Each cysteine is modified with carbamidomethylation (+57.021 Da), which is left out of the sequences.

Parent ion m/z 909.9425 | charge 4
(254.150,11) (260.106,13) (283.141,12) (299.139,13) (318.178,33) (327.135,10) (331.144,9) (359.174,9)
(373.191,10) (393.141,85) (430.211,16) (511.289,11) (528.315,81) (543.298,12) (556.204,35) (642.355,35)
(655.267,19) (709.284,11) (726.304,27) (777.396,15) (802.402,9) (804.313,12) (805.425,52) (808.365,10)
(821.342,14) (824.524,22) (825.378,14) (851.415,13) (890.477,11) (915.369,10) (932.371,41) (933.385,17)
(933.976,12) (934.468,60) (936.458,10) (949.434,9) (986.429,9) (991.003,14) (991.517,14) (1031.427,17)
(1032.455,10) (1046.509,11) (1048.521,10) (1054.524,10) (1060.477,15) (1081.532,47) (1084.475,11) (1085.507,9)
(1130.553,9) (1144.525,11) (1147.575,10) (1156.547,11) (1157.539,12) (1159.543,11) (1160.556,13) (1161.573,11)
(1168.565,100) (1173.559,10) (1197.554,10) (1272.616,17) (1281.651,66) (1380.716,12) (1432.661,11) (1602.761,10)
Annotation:
ion	m/z
y3	318.178
y5	528.315
y6	642.355
y7	805.425
y8	934.468
y9	1081.532
y10	1168.565
y11	1281.651
y12	1380.716
y21 2+	1156.547
b3	393.141
b4	556.204
b5	655.267
b6	726.304
b7	825.378
b9	1084.475
b10	1197.554
y5-NH3	511.289
b6-NH3	709.284
VC internal	260.106
YY-CO internal	299.139
YY internal	327.135
AVC internal	331.144
VCV internal	359.174
CVL internal	373.191
VAVC internal	430.211
First choice: NDYYVAVCVLKPGFEN(+0.98)GSNQVLSFEYNPIGNK
Probability: 75%
Competing matches: NDYYVAVCVLKPGFENGSN(+0.98)QVLSFEYNPIGNK 10%; none of these 15%
Neutral mass: 3635.741 Da

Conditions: The proteins were cleaved with trypsin. Instrument = Q Exactive.